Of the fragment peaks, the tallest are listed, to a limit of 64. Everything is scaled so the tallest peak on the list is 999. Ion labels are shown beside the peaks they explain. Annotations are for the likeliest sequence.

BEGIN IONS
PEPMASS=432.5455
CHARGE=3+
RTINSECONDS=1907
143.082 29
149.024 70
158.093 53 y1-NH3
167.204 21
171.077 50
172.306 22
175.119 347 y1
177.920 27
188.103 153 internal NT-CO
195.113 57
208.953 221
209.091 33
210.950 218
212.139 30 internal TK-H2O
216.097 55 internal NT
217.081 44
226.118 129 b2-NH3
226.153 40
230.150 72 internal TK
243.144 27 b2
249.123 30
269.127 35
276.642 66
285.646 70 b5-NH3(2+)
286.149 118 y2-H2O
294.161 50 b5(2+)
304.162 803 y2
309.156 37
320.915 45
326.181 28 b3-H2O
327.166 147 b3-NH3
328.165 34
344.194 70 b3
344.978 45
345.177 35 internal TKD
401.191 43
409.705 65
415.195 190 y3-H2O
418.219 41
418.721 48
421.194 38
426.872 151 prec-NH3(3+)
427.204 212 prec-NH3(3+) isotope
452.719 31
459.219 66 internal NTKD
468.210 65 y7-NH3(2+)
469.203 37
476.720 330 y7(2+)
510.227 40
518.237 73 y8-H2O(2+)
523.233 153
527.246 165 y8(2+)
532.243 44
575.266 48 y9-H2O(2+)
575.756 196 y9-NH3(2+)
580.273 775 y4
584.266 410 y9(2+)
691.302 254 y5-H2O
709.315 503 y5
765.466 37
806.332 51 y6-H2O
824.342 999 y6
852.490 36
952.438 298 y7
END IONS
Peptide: KNTKDEFEER
Confidence in the match: 99%
Mods: none
Monoisotopic mass: 1294.6153 Da
Mass error: -0.5 ppm
Share of listed intensity explained: 80%
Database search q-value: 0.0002
Residues the ladder does not order: F7-E8

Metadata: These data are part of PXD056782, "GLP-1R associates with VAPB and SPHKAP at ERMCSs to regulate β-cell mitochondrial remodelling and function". The sample is from Rattus norvegicus. The study asks how the activated GLP-1 receptor in pancreatic beta cells links to mitochondrial remodelling. Anti-FLAG co-immunoprecipitates from rat INS-1 832/3 cells stably expressing SNAP/FLAG-tagged human GLP-1R were analysed by label-free LC-MS/MS to define receptor interactors under vehicle versus brief agonist stimulation. Conditions of this sample: material: beta cell line (insulinoma cells); extract: anti-FLAG co-immunoprecipitate, on-bead tryptic digest. Digest: trypsin. Instrument = Q Exactive; fragmentation = HCD.